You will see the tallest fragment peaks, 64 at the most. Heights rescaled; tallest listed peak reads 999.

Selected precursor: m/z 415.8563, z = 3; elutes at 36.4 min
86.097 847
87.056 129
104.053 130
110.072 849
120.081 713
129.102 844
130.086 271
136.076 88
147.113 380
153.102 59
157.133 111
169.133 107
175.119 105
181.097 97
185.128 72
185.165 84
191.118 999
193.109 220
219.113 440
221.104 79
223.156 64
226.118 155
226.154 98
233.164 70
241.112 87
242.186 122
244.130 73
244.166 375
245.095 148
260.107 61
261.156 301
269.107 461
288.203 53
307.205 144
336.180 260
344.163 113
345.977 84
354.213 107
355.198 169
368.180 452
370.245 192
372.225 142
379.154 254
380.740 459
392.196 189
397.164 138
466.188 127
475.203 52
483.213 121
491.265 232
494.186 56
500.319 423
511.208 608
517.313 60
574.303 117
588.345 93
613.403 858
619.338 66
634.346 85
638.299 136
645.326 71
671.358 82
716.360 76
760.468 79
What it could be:
1) HMQNPM(+15.99)VMNK 0.99
PTMs: oxidation on M6
Molecular formula: C50H84N16O15S3
Theoretical neutral mass: 1244.5464 Da
Error: +0.5 ppm
Explained intensity: 43%
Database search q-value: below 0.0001
Neutral mass: 1244.547 Da
Order not fixed by the main ion series: H1-M2
Fragment annotation: 87.056 [imm N], 104.053 [imm M], 110.072 [imm H], 129.102 [y1-H2O], 130.086 [y1-NH3], 147.113 [y1], 241.112 [a2], 244.130 [y2-NH3], 261.156 [y2], 269.107 [b2], 336.180 [y6-CH4SO(2+)], 344.163 [PM(+15.99)V internal], 368.180 [y6(2+)], 379.154 [b3-H2O], 392.196 [y3], 397.164 [b3], 475.203 [PM(+15.99)VM internal], 483.213 [a4], 491.265 [y4], 494.186 [b4-NH3], 511.208 [b4], 574.303 [y5-CH4SO], 638.299 [y5], 671.358 [y6-CH4SO]
Further peaks fit a co-eluting peptide: AFLKQPK/2 at m/z 416.26, with 219.113 [b2], 244.166 [y2], 372.225 [y3], 500.319 [y4], 613.403 [y5], 760.468 [y6]

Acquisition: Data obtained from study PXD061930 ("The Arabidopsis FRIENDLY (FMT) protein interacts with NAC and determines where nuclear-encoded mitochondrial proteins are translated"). Taxon: Arabidopsis thaliana. Sample details: material: seedlings; time: 8 days growth, 6 h biotin labelling; medium: liquid medium; extract: streptavidin-purified biotinylated proteins, on-bead trypsin digest. enzyme=trypsin. Run on Q Exactive Plus.